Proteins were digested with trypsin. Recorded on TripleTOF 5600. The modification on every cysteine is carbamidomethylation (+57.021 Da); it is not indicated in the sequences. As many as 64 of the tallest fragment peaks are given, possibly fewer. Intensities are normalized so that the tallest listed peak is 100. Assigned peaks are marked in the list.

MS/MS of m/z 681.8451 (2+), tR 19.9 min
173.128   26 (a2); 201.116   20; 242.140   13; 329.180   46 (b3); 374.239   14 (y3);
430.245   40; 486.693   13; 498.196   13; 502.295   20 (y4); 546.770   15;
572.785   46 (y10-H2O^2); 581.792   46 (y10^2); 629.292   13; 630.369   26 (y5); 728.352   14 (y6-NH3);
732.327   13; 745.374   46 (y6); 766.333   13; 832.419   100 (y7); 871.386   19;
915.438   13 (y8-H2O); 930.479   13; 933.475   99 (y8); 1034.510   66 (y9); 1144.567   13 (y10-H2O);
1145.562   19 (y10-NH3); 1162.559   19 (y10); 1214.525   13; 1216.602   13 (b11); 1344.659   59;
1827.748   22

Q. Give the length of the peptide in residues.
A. 12 residues long.

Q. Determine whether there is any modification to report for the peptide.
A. No modification to report.

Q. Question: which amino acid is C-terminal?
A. Lysine, i.e. K.

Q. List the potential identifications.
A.
  SLQTTSDQQNIK (0.99)

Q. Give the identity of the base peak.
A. At m/z 832.419: y7, corresponding to the last 7 residues (SDQQNIK), charge 1+.

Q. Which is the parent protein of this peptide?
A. Angiopoietin-1 receptor (Tek, Q02858), residues 580 to 591.

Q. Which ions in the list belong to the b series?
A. b3 and b11.